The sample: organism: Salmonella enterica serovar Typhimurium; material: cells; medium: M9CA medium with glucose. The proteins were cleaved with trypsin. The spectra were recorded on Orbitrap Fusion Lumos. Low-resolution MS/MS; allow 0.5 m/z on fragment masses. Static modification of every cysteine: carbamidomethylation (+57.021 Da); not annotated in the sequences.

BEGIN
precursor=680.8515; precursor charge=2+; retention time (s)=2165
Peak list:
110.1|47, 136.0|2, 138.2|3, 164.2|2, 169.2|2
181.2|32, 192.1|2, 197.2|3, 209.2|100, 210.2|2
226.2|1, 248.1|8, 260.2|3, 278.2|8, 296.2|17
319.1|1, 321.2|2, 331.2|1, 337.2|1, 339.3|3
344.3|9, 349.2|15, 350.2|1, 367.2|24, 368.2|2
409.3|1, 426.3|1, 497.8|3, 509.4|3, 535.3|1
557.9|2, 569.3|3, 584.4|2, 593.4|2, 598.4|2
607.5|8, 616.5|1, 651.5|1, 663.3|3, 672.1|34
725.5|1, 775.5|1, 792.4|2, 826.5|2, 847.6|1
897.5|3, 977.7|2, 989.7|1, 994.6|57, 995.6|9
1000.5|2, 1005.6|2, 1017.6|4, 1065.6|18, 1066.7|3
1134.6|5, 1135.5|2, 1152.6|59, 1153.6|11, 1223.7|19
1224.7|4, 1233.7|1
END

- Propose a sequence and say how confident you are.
  HASAPATRPQPVE
Match probability: 0.99

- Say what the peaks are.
  344.3 [y(3)], 569.3 [y(5)], 826.5 [y(7)], 897.5 [y(8)], 994.6 [y(9)], 497.8 [y(9)(2+)], 1065.6 [y(10)], 1152.6 [y(11)], 1223.7 [y(12)], 209.2 [b(2)], 296.2 [b(3)], 367.2 [b(4)], 535.3 [b(6)], 792.4 [b(8)], 1017.6 [b(10)], 509.4 [b(10)(2+)], 607.5 [b(12)(2+)], 977.7 [y(9)-NH3], 1134.6 [y(11)-H2O], 278.2 [b(3)-H2O], 349.2 [b(4)-H2O], 181.2 [a(2)], 339.3 [a(4)], 672.1 [precursor-H2O(2+)], 350.2 [b(4)-H2O+i], 368.2 [b(4)+i], 995.6 [y(9)+i], 1066.7 [y(10)+i], 1135.5 [y(11)-H2O+i], 1153.6 [y(11)+i], 1224.7 [y(12)+i]

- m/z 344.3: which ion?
  The ion y(3) accounts for m/z 344.3: the last 3 residues (PVE), charge 1+.

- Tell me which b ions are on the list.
  b2, b3, b4, b6, b8, b10 and b12.

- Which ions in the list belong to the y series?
  y3, y5, y7, y8, y9, y10, y11 and y12.

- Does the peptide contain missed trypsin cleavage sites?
  No, none.